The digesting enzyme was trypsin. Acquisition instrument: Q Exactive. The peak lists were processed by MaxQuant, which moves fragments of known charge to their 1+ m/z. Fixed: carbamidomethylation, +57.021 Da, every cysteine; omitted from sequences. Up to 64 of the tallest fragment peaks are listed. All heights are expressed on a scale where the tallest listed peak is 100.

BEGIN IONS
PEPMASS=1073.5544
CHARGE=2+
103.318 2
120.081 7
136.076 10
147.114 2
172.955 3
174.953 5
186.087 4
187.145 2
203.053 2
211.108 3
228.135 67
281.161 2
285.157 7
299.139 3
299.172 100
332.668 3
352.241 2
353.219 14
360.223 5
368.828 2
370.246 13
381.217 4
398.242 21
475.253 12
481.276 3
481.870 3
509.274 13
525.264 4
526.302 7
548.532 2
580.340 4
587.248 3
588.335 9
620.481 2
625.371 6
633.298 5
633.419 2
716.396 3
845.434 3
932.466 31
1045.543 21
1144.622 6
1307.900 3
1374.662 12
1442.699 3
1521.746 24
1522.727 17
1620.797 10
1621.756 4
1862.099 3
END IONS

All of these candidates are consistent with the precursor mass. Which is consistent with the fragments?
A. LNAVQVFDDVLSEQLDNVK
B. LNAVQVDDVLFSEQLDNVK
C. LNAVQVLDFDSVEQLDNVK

Answer: A, LNAVQVFDDVLSEQLDNVK. A count of matched b and y ions gives 17 for A, 14 for B and 13 for C.

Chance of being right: 0.99
Peaks accounted for: b3+ = 299.172, b2+ = 228.135, y8+ = 932.466, y13+ = 1521.746, b4+ = 398.242, y9+ = 1045.543, a4+ = 370.246, b5-NH3+ = 509.274, y4+ = 475.253, y12+ = 1374.662, y14+ = 1620.797, y5+ = 588.335, b5+ = 526.302, imm F = 120.081, NAV internal = 285.157, y10+ = 1144.622, b6+ = 625.371, y3+ = 360.223, NA internal = 186.087, b4-NH3+ = 381.217, y7+ = 845.434, y6+ = 716.396, b2-NH3+ = 211.108, y1+ = 147.114, b3-H2O+ = 281.161